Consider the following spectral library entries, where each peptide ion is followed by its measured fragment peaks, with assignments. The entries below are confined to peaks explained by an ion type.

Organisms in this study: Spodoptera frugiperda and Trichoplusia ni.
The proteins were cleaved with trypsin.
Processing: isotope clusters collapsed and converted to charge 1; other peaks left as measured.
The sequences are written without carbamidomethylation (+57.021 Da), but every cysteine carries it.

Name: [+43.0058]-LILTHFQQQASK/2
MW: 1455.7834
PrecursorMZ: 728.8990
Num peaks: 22
120.081 14 immonium F
129.102 43 a1
130.086 9 y1-NH3
147.113 14 y1
157.097 51 b1
199.179 19 int IL-CO
216.134 10 y2-H2O
227.177 10 int IL
234.145 39 y2
270.182 95 b2
305.183 26 y3
383.266 12 b3
487.247 23 y8^2
561.303 8 y5
594.313 15 y10^2
650.854 13 y11^2
689.363 15 y6
836.429 92 y7
973.485 100 y8
1024.557 15 b8
1074.529 81 y9
1187.620 64 y10
Probability correct: 85%